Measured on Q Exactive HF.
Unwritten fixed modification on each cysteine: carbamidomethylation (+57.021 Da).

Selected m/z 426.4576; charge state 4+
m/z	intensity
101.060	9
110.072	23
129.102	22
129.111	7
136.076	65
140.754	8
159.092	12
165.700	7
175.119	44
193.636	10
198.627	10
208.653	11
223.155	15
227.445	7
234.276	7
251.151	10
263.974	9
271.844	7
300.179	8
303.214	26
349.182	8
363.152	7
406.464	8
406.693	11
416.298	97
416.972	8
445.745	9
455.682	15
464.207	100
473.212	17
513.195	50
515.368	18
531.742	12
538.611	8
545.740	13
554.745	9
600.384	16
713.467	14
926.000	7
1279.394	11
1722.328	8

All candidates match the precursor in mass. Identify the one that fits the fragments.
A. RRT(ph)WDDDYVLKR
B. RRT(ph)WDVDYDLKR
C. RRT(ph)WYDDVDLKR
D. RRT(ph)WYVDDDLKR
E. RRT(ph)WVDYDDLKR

It is A, RRT(ph)WDDDYVLKR.

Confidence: 99%
Identified fragments: a1 at 129.11, imm. Y at 136.08, imm. W at 159.09, y1 at 175.12, b3-H3PO4^2+ at 198.63, y3^2+ at 208.65, y2 at 303.21, b5-H3PO4^2+ at 349.18, b6-H3PO4^2+ at 406.69, y3 at 416.30, y7-H2O^2+ at 445.75, b6^2+ at 455.68, y10^3+ at 464.21, b7^2+ at 513.20, y4 at 515.37, b8-H3PO4^2+ at 545.74